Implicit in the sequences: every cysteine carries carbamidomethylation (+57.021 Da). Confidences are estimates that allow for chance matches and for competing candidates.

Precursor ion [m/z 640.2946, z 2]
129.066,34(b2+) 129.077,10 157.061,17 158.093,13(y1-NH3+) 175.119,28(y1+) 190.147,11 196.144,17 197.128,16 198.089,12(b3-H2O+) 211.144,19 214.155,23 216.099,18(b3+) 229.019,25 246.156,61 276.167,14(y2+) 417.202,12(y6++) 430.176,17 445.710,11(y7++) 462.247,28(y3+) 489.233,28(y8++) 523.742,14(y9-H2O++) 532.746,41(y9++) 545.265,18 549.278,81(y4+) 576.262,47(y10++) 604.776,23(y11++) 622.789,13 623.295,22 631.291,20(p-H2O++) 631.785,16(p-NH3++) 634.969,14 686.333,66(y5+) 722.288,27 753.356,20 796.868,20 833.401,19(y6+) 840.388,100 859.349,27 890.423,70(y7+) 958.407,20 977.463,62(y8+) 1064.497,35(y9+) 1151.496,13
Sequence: AGSSSGFHSWTR (99%)
Elemental formula: C55H78N18O18
Source protein: Neurofilament heavy polypeptide (NEFH, P12036)
Species: Homo sapiens
Measured neutral mass: 1278.575 Da
Cleavage: one end was not made by the enzyme

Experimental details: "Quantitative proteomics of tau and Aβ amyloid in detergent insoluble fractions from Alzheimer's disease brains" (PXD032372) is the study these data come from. Sample origin: Homo sapiens. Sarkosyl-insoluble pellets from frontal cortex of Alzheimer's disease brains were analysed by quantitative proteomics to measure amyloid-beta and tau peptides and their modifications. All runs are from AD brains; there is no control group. Conditions of this sample: material: frontal cortex; clinical group: Alzheimer's disease. Cleaved with trypsin. Which instrument and fragmentation? Orbitrap Eclipse and HCD.